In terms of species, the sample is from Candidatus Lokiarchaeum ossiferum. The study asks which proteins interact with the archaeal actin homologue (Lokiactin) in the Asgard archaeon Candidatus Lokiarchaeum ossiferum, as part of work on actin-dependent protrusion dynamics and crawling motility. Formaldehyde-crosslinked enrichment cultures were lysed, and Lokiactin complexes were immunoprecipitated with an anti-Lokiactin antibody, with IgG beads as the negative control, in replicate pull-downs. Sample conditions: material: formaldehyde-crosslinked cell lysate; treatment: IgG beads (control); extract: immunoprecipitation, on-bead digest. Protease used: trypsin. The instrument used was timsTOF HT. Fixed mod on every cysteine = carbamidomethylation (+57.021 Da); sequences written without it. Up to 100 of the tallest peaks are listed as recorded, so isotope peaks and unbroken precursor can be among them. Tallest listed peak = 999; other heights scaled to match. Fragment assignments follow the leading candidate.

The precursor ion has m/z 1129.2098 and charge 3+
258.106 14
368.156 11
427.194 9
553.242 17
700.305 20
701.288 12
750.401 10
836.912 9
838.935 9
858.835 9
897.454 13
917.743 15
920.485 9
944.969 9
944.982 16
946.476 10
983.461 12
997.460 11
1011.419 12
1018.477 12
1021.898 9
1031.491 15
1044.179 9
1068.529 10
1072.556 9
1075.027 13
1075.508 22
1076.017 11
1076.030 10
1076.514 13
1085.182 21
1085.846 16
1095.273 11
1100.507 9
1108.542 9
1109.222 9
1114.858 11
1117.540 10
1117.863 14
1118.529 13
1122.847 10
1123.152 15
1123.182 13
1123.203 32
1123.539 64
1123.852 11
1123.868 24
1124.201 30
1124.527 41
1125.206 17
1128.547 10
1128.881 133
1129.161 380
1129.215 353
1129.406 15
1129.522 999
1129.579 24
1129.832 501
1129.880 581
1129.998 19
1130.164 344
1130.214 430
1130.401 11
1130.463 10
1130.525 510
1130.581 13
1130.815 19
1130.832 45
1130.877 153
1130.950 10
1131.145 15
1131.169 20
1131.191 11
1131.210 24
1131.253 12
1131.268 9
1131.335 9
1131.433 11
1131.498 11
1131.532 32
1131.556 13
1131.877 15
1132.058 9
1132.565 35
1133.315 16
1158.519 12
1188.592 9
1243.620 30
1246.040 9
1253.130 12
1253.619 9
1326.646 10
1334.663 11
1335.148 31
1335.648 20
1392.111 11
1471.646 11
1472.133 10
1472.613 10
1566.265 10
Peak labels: 838.935 y14 2+, 944.969 y16 2+, 1018.477 y17 2+, 1075.508 y18 2+, 1188.592 y20 2+, 1253.130 y21 2+, 258.106 b2, 368.156 b3-H2O, 553.242 b5-H2O, 700.305 b6-H2O, 701.288 b6-NH3, 1123.203 p-H2O 3+, 1076.017 y18 2+ iso1, 1076.514 y18 2+ iso2, 1123.539 p-H2O 3+ iso1, 1123.868 p-H2O 3+ iso2, 1124.201 p-H2O 3+ iso3
Candidates, best first:
1) EQQNAFYEILNM(+15.99)PN(+0.98)LNEEQRN(+0.98)GFIQSLK, possible, 55%
2) EQQNAFYEILNM(+15.99)PNLN(+0.98)EEQRN(+0.98)GFIQSLK, unlikely, 10%
3) EQQNAFYEILNM(+15.99)PNLNEEQ(+0.98)RN(+0.98)GFIQSLK, unlikely, 5%
4) EQQNAFYEILNM(+15.99)PN(+0.98)LN(+0.98)EEQRNGFIQSLK, unlikely, 5%
5) something unlisted, unlikely, 25%
Neutral mass: 3384.608 Da